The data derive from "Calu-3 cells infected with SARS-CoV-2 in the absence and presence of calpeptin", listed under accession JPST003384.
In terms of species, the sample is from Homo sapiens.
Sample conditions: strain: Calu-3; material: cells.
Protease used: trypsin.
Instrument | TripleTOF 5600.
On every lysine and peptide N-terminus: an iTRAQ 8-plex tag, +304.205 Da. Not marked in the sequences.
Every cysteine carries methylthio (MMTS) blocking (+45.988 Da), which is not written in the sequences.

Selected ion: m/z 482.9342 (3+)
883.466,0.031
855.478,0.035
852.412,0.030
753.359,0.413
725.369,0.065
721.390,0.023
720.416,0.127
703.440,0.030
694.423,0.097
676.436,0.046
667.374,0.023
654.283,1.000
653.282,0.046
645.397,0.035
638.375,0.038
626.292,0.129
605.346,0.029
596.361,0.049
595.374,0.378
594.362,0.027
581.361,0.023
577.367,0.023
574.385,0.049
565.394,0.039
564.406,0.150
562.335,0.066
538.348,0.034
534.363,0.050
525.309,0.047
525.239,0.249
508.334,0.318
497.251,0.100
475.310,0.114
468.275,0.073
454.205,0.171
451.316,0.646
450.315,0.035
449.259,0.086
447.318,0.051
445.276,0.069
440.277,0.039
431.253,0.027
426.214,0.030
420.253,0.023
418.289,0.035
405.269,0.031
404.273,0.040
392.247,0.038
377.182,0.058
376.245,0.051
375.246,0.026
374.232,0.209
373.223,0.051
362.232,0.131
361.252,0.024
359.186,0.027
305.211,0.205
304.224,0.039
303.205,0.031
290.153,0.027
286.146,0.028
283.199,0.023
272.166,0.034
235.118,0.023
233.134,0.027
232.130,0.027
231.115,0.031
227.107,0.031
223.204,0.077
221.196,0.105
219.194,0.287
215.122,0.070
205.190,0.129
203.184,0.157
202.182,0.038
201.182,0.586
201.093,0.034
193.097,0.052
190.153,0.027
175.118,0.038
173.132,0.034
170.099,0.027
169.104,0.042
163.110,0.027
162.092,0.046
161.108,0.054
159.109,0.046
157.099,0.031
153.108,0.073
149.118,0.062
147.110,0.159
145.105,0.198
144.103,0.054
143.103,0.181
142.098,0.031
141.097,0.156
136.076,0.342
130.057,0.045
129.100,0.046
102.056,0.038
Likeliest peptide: CAEVVSGK [near certain]
Modifications: only the fixed ones
Chemical formula: C47[13C]14H107N15[15N]2O18S2
Monoisotopic mass: 1445.7832 Da
Share of listed intensity explained: 40%
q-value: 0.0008
Source protein: Isoleucine--tRNA ligase, mitochondrial (IARS2, Q9NSE4)
Protein positions: 1005-1012
Precursor neutral mass: 1445.781 Da
Residues whose order the peaks leave open: none
Fragment assignments: 305.21 (intact tag), 426.21 (a1+), 451.32 (y1+), 454.21 (b1+), 497.25 (a2+), 508.33 (y2+), 525.24 (b2+), 577.37 (y3-H2O+), 595.37 (y3+), 626.29 (a3+), 654.28 (b3+), 676.44 (y4-H2O+), 694.42 (y4+), 753.36 (b4+), 852.41 (b5+)